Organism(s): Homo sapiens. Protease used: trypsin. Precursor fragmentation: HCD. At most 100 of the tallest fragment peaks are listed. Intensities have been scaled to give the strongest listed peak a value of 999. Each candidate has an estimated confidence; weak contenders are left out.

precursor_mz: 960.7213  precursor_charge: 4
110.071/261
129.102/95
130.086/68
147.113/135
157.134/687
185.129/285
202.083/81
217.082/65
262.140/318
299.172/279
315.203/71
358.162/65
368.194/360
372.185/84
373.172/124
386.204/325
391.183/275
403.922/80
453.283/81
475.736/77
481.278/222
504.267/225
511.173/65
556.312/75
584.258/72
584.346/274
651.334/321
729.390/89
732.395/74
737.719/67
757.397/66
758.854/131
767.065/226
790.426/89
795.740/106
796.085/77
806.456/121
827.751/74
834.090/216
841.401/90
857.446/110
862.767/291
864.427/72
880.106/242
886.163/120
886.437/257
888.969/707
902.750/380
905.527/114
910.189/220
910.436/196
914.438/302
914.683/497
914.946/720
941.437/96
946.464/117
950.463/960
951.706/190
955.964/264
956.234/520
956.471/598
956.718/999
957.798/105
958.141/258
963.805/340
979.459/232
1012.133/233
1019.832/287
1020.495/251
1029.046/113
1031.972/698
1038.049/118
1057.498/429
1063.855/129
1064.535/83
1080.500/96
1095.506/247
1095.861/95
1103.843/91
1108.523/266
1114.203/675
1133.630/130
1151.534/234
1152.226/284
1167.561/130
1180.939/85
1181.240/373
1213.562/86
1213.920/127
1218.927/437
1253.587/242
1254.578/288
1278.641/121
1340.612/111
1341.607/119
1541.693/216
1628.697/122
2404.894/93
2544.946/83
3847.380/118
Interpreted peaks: 147.113 [y1 +K] | 262.140 [y2 +D] | 391.183 [y3 +E] | 504.267 [y4 +I] | 651.334 [y5 +F] | 950.463 [y8 +PAM] | 475.736 [y8(2+)] | 1253.587 [y11 +SSE] | 1340.612 [y12 +S] | 1541.693 [y14 +SN] | 1628.697 [y15 +S] | 1031.972 [y19(2+)] | 902.750 [y25(3+)] | 1057.498 [y29(3+)] | 1114.203 [y31(3+) +GI] | 1218.927 [y34(3+) +NSL] | 914.438 [y34(4+)] | 185.129 [b2 +AI] | 299.172 [b3 +N] | 386.204 [b4 +S] | 556.312 [b6 +LG] | 806.456 [b8 +IH] | 905.527 [b9 +V] | 1133.630 [b11 +LD] | 732.395 [b14(2+) +SSR] | 888.969 [b17(2+) +PTD] | 737.719 [b21(3+)] | 795.740 [b23(3+) +SS] | 862.767 [b25(3+) +NS] | 963.805 [b28(3+) +SSE] | 1019.832 [b30(3+) +PA] | 129.102 [y1-H2O] | 130.086 [y1-NH3] | 373.172 [y3-H2O] | 1080.500 [y20-H2O(2+)] | 368.194 [b4-H2O] | 481.278 [b5-H2O] | 1029.046 [b20-NH3(2+)] | 157.134 [a2] | 955.964 [precursor-H2O(4+)] | 202.083 [int(NS)] | 217.082 [int(TD)] | 358.162 [int(IED)] | 110.071 [imm. H] | 914.683 [y34(4+) 13C] | 1341.607 [y12 13C]
Suggested sequence: AINSLGIHVLDSSRPTDPLSHSSNSSSEPAMFIEDK via the M+1 peak
ID confidence: strong, 90%
Molecular formula: C163H260N46O59S
Bonds covered: 23 of 35
Protein match: ATPase WRNIP1 (WRNIP1, Q96S55)
Organism: Homo sapiens
Neutral mass: 3838.856 Da (M+1 peak)